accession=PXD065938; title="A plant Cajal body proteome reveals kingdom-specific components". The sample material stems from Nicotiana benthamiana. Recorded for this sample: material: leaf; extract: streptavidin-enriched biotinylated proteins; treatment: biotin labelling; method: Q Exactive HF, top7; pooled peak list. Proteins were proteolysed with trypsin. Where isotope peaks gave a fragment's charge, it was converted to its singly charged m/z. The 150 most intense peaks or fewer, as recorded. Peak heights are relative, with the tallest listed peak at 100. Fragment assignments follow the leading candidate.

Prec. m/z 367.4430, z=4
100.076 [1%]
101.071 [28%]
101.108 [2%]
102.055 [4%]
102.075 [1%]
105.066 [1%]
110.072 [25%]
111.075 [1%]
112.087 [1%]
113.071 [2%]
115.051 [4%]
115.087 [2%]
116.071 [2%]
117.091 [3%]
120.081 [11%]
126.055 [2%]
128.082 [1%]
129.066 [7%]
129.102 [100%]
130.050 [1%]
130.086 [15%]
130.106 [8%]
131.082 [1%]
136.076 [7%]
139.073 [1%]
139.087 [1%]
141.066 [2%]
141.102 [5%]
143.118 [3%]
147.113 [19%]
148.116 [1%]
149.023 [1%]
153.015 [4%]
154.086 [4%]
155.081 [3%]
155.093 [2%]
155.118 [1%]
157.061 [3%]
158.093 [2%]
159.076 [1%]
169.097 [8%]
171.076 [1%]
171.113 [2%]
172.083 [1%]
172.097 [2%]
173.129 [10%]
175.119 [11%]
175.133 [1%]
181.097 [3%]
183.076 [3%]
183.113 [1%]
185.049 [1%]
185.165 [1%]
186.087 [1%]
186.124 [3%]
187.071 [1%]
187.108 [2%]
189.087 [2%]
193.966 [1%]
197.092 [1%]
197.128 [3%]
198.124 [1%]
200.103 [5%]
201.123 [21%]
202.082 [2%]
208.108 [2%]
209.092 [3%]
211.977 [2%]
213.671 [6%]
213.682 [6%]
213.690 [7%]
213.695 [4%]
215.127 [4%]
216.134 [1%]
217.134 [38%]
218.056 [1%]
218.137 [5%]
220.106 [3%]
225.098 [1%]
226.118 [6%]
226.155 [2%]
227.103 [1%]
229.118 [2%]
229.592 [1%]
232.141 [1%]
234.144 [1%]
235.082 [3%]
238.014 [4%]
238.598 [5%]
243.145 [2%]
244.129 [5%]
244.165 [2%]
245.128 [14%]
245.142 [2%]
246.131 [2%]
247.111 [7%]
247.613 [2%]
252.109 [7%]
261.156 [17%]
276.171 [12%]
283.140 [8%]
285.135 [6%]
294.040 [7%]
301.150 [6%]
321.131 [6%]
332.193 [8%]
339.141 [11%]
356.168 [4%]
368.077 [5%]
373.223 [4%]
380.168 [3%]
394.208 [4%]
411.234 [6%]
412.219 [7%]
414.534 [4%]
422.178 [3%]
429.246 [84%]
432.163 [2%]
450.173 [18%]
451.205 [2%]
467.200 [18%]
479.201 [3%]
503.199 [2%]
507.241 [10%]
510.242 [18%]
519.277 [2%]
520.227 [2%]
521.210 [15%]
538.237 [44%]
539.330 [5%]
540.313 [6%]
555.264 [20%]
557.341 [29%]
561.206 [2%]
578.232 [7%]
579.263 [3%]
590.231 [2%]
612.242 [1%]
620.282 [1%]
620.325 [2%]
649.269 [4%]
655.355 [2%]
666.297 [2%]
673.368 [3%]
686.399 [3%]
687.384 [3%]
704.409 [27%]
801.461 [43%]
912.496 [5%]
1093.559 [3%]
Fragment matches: 147.113 y1 +K | 261.156 y2 +N | 131.082 y2++ | 332.193 y3 +A | 429.246 y4 +P | 215.127 y4++ | 557.341 y5 +K | 704.409 y6 +F | 801.461 y7 +P | 202.082 b2 +SN | 339.141 b3 +H | 467.200 b4 +Q | 538.237 b5 +A | 666.297 b6 +Q | 129.102 y1-H2O | 130.086 y1-NH3 | 243.145 y2-H2O | 244.129 y2-NH3 | 411.234 y4-H2O | 412.219 y4-NH3 | 540.313 y5-NH3 | 687.384 y6-NH3 | 912.496 y8-NH3 | 321.131 b3-H2O | 450.173 b4-NH3 | 225.098 b4-H2O++ | 520.227 b5-H2O | 521.210 b5-NH3 | 649.269 b6-NH3 | 510.242 a5 | 141.102 internal PA-CO | 158.093 internal AN-CO | 169.097 internal PA | 186.087 internal AN | 198.124 internal QP-CO | 200.103 internal QA | 217.134 internal PF-CO | 226.118 internal QP | 226.155 internal KP | 245.128 internal PF | 252.109 internal NH | 276.171 internal FK | 283.140 internal PAN | 373.223 internal PFK | 380.168 internal NHQ | 451.205 internal NHQA | 655.355 internal PFKPAN | 101.071 Q immonium | 101.108 K immonium | 110.072 H immonium | 120.081 F immonium | 102.075 Q immonium iso1 | 111.075 H immonium iso1 | 130.106 y1-H2O iso1 | 148.116 y1 iso1 | 218.137 internal PF-CO iso1 | 246.131 internal PF iso1
Ranking:
#1 SNHQAQPFKPANK | high, 99%
Modifications: none; Calculated monoisotopic mass: 1465.7426 Da; Precursor error: +0.2 ppm; Cleavages seen: 11 of 12; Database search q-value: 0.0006; Order taken from the database: S1-N2